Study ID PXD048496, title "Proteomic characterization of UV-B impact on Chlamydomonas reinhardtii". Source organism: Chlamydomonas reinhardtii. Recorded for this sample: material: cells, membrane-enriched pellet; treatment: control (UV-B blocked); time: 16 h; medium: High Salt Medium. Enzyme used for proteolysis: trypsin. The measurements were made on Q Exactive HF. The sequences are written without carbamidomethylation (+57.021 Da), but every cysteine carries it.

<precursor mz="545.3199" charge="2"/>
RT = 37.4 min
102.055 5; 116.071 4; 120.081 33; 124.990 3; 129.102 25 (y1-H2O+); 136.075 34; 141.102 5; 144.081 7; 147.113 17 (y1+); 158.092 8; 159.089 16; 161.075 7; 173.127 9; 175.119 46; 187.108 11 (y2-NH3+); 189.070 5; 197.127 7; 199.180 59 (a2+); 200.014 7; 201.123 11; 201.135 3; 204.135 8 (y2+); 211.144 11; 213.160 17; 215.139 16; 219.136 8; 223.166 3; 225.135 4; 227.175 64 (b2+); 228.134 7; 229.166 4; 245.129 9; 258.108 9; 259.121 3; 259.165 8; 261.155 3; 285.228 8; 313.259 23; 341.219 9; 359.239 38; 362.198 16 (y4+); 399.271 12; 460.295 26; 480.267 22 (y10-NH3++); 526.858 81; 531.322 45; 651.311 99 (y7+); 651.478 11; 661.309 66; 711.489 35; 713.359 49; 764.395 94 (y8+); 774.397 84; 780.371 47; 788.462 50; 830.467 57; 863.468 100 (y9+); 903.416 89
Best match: ILVLGMTGTGK
Confidence: high
PTMs: none | Calculated monoisotopic mass: 1088.6264 Da | Error: -1.0 ppm | Matched intensity: 33% | Bonds covered: 6 of 10 | Species: Chlamydomonas reinhardtii | Measured neutral mass: 1088.625 Da